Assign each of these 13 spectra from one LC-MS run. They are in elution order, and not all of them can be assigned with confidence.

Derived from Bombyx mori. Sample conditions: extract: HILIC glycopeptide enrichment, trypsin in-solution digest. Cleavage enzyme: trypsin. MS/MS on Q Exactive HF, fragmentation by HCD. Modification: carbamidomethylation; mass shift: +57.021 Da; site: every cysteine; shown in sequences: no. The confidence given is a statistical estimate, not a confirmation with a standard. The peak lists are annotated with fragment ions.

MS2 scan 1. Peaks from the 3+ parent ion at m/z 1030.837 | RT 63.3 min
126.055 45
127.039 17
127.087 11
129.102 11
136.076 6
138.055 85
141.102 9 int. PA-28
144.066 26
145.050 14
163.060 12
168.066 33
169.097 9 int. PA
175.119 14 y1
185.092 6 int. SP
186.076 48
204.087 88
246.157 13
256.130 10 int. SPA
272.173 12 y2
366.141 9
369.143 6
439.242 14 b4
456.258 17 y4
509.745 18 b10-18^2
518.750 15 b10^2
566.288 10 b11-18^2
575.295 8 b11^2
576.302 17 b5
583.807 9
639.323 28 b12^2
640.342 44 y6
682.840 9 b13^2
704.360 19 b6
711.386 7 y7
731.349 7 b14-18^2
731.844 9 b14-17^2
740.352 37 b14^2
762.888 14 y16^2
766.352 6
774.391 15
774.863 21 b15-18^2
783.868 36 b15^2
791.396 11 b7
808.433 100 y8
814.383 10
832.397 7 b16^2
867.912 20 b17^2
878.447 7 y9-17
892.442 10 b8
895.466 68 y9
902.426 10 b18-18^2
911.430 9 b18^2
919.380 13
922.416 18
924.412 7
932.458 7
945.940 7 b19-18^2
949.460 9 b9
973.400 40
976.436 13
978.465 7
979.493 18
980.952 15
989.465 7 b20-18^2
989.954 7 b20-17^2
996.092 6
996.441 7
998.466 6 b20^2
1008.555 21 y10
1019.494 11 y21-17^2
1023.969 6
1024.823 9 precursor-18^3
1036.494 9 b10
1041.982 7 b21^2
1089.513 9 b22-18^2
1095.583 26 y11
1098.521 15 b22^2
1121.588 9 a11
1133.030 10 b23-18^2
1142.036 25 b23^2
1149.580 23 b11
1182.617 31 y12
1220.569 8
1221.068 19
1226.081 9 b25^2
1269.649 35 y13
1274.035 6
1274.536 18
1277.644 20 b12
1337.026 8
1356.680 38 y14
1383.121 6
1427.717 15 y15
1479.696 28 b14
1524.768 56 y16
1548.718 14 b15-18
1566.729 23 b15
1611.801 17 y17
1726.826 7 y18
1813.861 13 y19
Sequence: RGPQHQSTGSLQSDSPASSSSLSPAPSPSPR
How sure: 99%
Close rivals: nothing close
PTMs: none; Monoisotopic mass: 3089.4762 Da; Bond coverage: 25 of 30; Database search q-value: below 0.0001; Observed mass: 3089.489 Da

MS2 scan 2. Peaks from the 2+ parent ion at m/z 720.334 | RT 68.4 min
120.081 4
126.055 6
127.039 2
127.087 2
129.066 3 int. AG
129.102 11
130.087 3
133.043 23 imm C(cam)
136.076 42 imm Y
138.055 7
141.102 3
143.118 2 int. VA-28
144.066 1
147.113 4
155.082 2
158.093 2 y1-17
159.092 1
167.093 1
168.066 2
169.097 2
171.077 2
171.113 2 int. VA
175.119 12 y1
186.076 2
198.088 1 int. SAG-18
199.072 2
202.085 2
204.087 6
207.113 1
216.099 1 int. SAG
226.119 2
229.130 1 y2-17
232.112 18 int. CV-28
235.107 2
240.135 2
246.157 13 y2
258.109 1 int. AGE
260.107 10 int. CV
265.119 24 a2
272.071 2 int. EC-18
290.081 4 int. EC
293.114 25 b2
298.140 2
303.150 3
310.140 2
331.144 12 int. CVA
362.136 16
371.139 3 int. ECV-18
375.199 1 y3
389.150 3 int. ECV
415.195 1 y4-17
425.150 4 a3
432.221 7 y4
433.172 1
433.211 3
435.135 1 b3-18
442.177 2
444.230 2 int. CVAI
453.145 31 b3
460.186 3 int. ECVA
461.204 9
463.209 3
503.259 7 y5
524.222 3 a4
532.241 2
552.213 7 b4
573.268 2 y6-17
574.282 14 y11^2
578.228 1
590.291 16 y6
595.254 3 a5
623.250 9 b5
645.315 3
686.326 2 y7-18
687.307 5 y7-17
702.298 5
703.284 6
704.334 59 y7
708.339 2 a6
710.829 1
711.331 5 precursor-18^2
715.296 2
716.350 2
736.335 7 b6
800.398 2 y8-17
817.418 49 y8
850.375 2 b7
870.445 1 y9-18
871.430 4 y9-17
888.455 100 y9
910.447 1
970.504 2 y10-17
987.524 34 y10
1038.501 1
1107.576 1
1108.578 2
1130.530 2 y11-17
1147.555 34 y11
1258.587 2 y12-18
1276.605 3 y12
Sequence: YECVAINSAGEAR
How sure: 99%
Close rivals: nothing close
PTMs: only the fixed ones; Monoisotopic mass: 1438.6511 Da; Bond coverage: 12 of 12; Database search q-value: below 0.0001; Observed mass: 1438.653 Da

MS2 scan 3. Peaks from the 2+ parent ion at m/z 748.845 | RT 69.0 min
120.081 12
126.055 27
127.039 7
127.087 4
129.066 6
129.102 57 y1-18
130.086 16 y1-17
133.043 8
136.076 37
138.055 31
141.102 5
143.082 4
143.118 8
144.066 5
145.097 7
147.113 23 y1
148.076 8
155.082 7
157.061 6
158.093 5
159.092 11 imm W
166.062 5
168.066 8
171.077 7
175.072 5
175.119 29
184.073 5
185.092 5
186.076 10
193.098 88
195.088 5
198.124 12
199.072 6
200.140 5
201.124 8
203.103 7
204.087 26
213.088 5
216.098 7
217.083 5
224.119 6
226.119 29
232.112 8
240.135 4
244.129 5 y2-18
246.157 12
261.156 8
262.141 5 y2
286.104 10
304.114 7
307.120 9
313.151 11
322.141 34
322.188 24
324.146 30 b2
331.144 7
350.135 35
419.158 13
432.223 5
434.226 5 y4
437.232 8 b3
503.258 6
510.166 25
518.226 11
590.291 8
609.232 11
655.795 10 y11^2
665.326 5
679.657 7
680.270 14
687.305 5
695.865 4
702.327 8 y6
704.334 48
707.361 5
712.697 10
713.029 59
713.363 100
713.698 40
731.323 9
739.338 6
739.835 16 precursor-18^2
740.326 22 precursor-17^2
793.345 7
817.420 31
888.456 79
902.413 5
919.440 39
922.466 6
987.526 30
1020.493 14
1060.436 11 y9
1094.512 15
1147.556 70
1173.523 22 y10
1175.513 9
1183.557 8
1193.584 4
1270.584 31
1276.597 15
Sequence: WHLNEDHMATDK
How sure: 90%
Close rivals: nothing close
PTMs: none; Monoisotopic mass: 1495.6514 Da; Bond coverage: 7 of 11; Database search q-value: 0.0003; Observed mass: 1495.675 Da

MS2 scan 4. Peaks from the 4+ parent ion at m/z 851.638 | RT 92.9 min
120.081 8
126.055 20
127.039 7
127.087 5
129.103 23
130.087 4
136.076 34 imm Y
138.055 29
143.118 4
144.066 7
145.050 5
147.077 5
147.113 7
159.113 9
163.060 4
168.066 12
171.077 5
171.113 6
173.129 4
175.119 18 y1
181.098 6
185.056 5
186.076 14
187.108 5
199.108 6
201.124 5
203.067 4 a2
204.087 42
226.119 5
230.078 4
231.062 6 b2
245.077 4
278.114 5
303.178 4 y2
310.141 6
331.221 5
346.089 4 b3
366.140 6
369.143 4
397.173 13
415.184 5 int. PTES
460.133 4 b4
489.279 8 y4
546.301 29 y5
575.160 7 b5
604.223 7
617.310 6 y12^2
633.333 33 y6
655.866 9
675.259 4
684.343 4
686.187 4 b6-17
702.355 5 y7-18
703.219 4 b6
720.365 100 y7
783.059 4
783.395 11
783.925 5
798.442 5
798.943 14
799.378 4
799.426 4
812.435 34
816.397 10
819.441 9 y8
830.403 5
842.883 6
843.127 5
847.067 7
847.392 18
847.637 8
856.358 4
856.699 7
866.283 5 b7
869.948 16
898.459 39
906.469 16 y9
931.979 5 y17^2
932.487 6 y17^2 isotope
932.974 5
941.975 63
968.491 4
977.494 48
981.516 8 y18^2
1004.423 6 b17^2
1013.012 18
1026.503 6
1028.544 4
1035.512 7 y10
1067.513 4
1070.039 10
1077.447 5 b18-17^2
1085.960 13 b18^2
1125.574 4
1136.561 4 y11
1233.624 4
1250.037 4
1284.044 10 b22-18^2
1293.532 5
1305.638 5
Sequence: DDDNDQYNYNNAVNRPVYPTESVSSGSVQR
How sure: 99%
Close rivals: nothing close
PTMs: none; Monoisotopic mass: 3402.4985 Da; Bond coverage: 20 of 29; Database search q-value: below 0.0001; Observed mass: 3402.523 Da

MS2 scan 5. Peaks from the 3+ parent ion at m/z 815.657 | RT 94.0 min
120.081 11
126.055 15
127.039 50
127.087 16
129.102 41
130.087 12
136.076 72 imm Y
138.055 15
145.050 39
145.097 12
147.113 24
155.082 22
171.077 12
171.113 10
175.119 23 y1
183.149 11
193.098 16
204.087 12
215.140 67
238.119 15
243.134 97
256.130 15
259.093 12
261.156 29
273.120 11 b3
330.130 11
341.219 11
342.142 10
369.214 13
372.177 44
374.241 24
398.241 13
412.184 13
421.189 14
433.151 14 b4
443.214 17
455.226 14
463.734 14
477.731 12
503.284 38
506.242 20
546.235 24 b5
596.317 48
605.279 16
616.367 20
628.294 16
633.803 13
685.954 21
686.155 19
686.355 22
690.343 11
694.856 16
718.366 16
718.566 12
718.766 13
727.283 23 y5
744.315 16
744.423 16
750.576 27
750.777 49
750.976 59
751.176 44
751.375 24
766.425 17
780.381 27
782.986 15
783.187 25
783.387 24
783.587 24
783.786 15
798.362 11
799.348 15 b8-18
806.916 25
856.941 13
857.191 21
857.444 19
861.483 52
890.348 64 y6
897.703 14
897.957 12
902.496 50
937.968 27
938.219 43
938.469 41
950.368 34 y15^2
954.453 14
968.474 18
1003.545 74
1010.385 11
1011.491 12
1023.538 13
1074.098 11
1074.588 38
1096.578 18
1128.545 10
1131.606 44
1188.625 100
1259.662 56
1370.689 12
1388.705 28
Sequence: SGQCIPSSSYCDNVYNCYDR
How sure: 90%
Close rivals: nothing close
PTMs: only the fixed ones; Monoisotopic mass: 2443.9467 Da; Bond coverage: 6 of 19; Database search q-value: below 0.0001; Observed mass: 2443.949 Da
Probable co-eluting peptide: LEEAGGATSAQIELNK [z=2] - 147.11 = y1, 243.13 = b2, 261.16 = y2, 372.18 = b3, 374.24 = y3, 443.21 = b4, 503.28 = y4, 616.37 = y5, 628.29 = b7, 744.42 = y6, 902.50 = y8, 1003.55 = y9, 1074.59 = y10, 1131.61 = y11, 1188.63 = y12, 1259.66 = y13, 1370.69 = b14, 1388.71 = y14

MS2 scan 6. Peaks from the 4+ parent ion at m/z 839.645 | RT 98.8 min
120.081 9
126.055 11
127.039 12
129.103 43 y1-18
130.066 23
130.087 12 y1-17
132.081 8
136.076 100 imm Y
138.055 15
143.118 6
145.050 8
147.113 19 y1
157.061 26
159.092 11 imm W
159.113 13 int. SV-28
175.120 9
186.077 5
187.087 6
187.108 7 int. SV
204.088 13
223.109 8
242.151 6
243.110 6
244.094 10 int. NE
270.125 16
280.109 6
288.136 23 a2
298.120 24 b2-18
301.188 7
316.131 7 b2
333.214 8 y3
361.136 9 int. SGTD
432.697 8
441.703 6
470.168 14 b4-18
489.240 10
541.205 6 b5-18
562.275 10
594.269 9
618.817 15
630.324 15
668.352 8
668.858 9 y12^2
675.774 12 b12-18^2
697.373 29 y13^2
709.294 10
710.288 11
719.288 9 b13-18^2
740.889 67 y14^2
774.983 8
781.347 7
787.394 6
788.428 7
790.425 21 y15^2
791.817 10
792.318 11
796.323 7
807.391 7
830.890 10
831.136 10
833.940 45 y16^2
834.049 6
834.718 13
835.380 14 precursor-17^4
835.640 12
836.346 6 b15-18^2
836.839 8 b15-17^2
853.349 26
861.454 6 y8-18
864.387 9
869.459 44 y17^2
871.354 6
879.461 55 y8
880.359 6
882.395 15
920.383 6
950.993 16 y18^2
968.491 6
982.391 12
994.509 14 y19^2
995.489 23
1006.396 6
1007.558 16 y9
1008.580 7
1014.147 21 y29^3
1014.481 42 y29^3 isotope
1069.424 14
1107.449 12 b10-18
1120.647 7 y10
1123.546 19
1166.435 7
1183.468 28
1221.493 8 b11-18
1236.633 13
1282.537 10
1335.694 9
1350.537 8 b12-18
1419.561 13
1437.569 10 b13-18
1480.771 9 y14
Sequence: EWGDAQEHATNESYASVSGTDIKPQSAYSVK
How sure: 90%
Close rivals: nothing close
PTMs: none; Monoisotopic mass: 3354.5277 Da; Bond coverage: 14 of 30; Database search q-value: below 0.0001; Observed mass: 3354.551 Da
Probable co-eluting peptide: RTDTGSYTIQLVNSEGSDSATCR [z=3] - 175.12 = y1, 594.27 = y5, 709.29 = y6, 781.35 = b7, 796.32 = y7, 853.35 = y8, 882.40 = b8, 982.39 = y9, 995.49 = b9, 1069.42 = y10, 1123.55 = b10, 1183.47 = y11, 1236.63 = b11, 1282.54 = y12, 1335.69 = b12

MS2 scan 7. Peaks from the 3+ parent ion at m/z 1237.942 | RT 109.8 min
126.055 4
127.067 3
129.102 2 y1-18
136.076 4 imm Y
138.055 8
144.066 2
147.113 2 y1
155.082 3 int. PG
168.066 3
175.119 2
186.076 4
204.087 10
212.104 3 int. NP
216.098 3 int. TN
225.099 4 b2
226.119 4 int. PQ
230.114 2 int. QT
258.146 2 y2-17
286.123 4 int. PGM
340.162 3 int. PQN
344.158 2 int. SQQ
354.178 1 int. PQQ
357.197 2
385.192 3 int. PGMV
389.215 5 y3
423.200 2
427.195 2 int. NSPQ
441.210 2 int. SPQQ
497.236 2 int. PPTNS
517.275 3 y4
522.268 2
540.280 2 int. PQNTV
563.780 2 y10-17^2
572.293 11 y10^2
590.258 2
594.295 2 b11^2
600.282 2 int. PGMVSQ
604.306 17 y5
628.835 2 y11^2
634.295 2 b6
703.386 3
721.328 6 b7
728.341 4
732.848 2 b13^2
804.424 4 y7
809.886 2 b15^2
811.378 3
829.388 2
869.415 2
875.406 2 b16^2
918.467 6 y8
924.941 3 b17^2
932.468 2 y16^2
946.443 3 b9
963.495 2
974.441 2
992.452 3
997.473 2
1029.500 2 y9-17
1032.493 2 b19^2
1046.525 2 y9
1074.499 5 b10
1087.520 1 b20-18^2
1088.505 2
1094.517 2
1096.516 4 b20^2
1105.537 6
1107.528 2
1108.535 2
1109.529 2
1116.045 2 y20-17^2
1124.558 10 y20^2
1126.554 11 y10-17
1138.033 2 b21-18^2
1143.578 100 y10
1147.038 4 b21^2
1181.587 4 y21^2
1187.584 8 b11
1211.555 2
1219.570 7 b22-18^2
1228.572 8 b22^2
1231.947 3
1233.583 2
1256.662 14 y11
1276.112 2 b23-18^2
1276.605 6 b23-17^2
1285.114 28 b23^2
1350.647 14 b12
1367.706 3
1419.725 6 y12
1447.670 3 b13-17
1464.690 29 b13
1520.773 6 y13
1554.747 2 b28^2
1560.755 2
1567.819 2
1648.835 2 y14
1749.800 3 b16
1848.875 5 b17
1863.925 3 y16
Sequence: HSPPTNSPQQLYNPGMVSQQTYIPQNTVSQNQK
How sure: 99%
Close rivals: nothing close
PTMs: none; Monoisotopic mass: 3710.7747 Da; Bond coverage: 23 of 32; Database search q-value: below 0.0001; Observed mass: 3710.804 Da

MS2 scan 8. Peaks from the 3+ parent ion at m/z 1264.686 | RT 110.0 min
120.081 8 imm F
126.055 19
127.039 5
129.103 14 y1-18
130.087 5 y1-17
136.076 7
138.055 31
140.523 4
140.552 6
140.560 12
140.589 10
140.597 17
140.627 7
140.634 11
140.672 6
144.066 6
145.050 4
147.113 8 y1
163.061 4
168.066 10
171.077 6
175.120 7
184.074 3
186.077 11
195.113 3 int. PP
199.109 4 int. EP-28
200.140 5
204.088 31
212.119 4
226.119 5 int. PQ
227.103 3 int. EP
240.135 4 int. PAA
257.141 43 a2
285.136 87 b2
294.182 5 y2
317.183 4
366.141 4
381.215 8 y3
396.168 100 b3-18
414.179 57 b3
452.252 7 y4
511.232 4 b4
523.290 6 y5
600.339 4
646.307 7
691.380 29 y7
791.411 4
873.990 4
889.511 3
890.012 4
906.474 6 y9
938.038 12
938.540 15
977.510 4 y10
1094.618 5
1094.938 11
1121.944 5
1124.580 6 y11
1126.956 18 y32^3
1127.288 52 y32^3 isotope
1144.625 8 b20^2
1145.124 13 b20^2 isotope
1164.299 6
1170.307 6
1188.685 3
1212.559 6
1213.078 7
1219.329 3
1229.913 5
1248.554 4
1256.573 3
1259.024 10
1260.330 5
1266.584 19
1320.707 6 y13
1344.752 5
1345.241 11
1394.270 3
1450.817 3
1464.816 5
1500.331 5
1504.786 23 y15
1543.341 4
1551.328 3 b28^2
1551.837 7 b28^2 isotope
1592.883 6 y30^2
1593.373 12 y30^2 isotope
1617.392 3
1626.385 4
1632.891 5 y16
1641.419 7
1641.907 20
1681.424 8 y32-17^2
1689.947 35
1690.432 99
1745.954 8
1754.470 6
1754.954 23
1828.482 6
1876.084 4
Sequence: HFEPPPSTITLRPQPPVHQKPSPVFASQPAAASFK
How sure: 90%
Close rivals: nothing close
PTMs: none; Monoisotopic mass: 3790.9947 Da; Bond coverage: 16 of 34; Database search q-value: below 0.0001; Observed mass: 3791.036 Da

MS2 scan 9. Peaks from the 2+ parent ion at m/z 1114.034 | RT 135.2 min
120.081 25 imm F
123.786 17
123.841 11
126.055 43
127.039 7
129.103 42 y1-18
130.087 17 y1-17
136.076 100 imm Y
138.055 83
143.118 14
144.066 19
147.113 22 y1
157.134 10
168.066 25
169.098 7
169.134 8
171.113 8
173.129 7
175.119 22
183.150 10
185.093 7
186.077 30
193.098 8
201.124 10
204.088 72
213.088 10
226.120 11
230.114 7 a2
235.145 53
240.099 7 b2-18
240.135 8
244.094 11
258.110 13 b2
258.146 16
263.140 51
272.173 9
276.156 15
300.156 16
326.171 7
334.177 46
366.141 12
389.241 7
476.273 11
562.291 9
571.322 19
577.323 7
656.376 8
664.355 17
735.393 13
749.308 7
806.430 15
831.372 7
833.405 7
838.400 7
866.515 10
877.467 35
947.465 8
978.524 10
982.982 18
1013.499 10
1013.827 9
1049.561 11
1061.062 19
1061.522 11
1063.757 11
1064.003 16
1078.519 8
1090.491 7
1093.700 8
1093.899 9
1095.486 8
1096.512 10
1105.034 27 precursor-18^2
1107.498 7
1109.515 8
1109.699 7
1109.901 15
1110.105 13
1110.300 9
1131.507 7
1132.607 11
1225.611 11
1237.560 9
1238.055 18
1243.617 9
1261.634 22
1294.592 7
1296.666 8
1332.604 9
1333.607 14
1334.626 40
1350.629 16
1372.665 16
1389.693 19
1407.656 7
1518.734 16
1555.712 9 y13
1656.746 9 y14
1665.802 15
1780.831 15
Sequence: QELSLTGDTTFEELDYHTK
How sure: 60%
Close rivals: VGSAMDKEM(ox)KNMQILEEEK selected as M+1 10%; something else 30%
Observed mass: 2226.053 Da

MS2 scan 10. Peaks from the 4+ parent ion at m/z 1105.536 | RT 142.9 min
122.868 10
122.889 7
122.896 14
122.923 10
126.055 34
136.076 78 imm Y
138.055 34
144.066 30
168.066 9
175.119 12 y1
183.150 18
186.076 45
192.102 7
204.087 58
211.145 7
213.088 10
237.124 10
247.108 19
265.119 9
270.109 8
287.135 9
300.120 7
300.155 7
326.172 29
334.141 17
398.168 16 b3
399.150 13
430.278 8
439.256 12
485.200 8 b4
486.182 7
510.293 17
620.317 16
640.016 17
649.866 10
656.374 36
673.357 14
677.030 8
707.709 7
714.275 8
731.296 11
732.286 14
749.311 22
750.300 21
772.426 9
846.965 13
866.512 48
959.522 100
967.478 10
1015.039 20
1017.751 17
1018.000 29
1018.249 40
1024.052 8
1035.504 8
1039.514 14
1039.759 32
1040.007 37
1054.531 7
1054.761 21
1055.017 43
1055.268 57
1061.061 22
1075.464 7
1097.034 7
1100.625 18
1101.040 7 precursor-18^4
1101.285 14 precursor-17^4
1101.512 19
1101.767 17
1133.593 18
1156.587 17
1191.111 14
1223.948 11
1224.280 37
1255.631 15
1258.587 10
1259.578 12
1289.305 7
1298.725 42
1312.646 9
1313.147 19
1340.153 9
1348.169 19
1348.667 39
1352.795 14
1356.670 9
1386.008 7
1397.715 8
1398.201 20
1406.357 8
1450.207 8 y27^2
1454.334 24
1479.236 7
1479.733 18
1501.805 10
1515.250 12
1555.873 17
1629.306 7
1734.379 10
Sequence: YSFSVYDESTVIEVEPDSEVQPHLPSPTSPSEEAEIVIGR
How sure: 45%
Close rivals: TTISEIETEDKQQQTFYNQNFRKPSVHTHDPYLHMR 10%; something else 45%
Observed mass: 4418.115 Da

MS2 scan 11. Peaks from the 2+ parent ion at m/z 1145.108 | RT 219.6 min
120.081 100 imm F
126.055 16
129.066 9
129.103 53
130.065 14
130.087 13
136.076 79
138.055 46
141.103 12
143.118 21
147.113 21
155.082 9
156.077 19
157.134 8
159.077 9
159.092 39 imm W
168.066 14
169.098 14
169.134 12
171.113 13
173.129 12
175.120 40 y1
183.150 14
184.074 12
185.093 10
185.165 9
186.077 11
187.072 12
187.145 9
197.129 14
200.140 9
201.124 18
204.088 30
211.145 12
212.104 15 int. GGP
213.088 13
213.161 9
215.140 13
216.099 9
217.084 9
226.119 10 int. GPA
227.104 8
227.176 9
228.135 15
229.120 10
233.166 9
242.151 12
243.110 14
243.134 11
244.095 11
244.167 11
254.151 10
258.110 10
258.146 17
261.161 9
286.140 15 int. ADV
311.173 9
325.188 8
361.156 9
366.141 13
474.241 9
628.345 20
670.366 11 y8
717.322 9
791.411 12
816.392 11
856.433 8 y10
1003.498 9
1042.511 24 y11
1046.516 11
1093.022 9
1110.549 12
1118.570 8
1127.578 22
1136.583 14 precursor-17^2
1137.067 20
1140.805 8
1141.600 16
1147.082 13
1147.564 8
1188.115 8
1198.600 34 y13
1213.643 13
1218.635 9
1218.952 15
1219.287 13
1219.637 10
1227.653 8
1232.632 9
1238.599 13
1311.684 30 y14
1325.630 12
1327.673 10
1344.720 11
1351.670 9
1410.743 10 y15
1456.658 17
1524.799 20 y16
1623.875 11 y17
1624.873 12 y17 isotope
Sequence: FSGNFLVNVLGVWADVGGGGPAR
How sure: 90%
Close rivals: nothing close
PTMs: none; Monoisotopic mass: 2288.1702 Da; Bond coverage: 9 of 22; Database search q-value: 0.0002; Observed mass: 2288.201 Da

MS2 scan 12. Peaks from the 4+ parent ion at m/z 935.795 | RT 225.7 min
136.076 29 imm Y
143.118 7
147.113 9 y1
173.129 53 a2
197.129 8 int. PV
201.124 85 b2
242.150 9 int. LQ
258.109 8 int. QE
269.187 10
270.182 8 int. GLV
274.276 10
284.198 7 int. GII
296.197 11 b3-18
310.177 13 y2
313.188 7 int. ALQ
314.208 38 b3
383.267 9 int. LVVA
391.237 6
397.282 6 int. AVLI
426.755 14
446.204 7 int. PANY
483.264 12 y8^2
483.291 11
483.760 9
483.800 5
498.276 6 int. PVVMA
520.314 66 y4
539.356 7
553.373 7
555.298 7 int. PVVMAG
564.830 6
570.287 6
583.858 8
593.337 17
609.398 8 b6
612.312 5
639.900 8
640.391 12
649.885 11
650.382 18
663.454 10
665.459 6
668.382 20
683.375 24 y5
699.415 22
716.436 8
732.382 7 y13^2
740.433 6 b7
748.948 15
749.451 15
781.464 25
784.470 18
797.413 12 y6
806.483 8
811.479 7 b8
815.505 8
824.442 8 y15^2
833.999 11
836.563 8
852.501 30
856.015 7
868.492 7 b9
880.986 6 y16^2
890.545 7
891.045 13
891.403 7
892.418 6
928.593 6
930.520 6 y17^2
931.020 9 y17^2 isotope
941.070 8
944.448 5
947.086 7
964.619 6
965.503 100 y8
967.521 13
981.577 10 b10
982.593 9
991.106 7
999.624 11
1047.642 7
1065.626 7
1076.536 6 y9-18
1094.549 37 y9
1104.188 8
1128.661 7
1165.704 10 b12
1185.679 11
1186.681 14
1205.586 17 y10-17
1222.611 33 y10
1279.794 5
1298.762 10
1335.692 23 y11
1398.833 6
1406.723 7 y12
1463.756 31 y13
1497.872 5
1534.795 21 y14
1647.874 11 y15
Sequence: SIIPVVMAGIIAIYGLVVAVLIAGALQEPANYPLYK
How sure: 99%
Close rivals: nothing close
PTMs: none; Monoisotopic mass: 3739.1402 Da; Bond coverage: 23 of 35; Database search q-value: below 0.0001; Observed mass: 3739.151 Da

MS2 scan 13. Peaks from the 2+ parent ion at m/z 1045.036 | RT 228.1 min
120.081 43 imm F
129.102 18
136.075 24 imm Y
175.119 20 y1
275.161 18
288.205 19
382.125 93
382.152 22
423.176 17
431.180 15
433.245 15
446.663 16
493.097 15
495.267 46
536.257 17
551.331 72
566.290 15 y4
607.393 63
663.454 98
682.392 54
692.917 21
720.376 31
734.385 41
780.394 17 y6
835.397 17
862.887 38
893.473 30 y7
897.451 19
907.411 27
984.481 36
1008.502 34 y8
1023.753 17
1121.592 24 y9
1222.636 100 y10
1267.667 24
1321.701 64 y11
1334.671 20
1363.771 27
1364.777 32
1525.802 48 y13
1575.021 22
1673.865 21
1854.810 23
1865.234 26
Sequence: LTSDFGFVTLDLVDVYER
How sure: 99%
Close rivals: nothing close
PTMs: none; Monoisotopic mass: 2088.0415 Da; Bond coverage: 9 of 17; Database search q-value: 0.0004; Observed mass: 2088.057 Da